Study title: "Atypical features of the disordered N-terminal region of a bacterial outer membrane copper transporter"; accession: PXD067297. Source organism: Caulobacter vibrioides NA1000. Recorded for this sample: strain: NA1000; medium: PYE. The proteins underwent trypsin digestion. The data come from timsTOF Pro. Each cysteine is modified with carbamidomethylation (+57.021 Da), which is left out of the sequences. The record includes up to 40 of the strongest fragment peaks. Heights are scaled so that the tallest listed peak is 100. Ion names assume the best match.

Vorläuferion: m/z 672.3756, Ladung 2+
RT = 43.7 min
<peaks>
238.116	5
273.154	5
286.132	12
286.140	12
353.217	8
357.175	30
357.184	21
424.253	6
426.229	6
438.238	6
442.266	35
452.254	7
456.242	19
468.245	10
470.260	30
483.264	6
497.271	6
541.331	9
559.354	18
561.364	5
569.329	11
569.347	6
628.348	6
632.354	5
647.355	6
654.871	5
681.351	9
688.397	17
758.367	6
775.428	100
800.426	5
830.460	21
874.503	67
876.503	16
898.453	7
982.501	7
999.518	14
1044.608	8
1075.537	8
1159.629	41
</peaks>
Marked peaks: {"559.354": "y5", "688.397": "y6 +E", "775.428": "y7 +S", "874.503": "y8 +V", "1044.608": "y10 +GL", "1159.629": "y11 +D", "357.175": "b4", "470.260": "b5 +L", "569.329": "b6 +V", "628.348": "y12-17^2", "452.254": "b5-18", "442.266": "a5", "541.331": "a6", "286.140": "int. LDG"}
What it could be:
1) ALDGLVSEGLLTR (high)
Modified residues: none
Formula: C58H102N16O20
Monoisotopic mass: 1342.7456 Da
Precursor error: -6.7 ppm
Intensity explained: 63%
Bond coverage: 7 of 12
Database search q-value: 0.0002
Protein: GntR-family transcriptional regulator (CCNA_00454, A0A0H3C5X5)
Location: 85-97
Organism: Caulobacter vibrioides
Observed mass: 1342.737 Da
Order not fixed by the main ion series: A1-L2, G9-R13